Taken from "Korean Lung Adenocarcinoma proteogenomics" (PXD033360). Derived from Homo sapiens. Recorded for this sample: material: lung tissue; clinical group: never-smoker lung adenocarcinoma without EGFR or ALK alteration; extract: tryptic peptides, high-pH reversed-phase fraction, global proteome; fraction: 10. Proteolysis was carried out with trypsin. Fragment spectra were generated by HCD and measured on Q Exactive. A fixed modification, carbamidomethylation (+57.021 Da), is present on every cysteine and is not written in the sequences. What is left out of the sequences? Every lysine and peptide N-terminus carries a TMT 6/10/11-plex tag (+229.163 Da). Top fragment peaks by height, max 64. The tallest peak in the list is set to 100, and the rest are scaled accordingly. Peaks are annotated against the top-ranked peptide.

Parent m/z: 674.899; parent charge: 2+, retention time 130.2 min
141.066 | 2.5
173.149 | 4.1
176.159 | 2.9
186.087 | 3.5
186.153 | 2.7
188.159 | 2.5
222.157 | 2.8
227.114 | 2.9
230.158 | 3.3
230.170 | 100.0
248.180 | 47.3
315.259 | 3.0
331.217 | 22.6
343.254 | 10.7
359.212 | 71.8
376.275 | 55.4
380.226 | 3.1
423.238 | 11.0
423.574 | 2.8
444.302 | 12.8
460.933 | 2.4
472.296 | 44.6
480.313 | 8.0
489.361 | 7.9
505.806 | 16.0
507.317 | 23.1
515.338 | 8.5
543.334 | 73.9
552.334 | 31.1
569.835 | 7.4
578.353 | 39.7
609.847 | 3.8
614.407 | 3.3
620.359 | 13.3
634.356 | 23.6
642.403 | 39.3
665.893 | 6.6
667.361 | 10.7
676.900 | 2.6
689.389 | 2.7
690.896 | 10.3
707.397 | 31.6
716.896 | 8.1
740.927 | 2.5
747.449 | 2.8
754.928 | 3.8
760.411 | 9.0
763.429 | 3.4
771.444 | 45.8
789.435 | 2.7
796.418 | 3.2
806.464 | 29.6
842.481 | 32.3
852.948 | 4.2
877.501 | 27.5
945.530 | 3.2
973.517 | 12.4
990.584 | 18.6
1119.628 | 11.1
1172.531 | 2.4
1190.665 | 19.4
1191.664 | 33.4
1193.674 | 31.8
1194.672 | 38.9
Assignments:
376.275 → y1 +K
507.317 → y2 +M
578.353 → y3 +A
707.397 → y4 +E
806.464 → y5 +V
877.501 → y6 +A
990.584 → y7 +L
359.212 → b1 +E
472.296 → b2 +L
543.334 → b3 +A
642.403 → b4 +V
771.444 → b5 +E
842.481 → b6 +A
973.517 → b7 +M
689.389 → y4-H2O
789.435 → y5-NH3
331.217 → a1
444.302 → a2
515.338 → a3
614.407 → a4
945.530 → a7
665.893 → prec-H2O 2+
230.170 → intact tag
Best match: ELAVEAMK, almost certain
Modified residues: only the fixed ones | Bonds covered: 7 of 7 | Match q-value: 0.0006 | From protein: Filamin-binding LIM protein 1 (FBLIM1, Q8WUP2) | Protein positions: 194-201 | Species: Homo sapiens | Measured neutral mass: 1347.783 Da